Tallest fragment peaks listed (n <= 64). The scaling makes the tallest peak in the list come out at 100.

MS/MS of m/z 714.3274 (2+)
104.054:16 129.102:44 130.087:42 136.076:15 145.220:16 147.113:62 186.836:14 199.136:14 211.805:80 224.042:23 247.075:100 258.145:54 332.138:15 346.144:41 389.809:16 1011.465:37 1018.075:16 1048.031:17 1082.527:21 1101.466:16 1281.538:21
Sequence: MDVAFSRDTEEK, 90%
Mods: none
Monoisotopic mass: 1426.6398 Da
Error: +0.3 ppm
Explained intensity: 64%
Cleavages seen: 4 of 11
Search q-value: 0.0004
Order not fixed by the main ion series: M1-D2, F5-E11
Explained peaks:
104.054 Imm-M
129.102 y1-H2O
130.087 y1-NH3
147.113 y1
247.075 b2
258.145 y2-H2O
346.144 b3
1011.465 y8
1082.527 y9
1281.538 b11

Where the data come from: Sample species: Bacillus subtilis subsp. subtilis str. 168. The study maps protein–protein interactions in Bacillus subtilis by combining in-cell crosslinking MS, co-fractionation MS and AlphaFold-Multimer structure prediction. In this co-fractionation dataset, lysates of cells crosslinked in vivo with DSSO and of untreated cells (three replicates each) were separated by size exclusion chromatography and fractions analysed by label-free LC-MS/MS to compare co-elution profiles. Peptides were produced with trypsin as the protease. Instrument used: Q Exactive.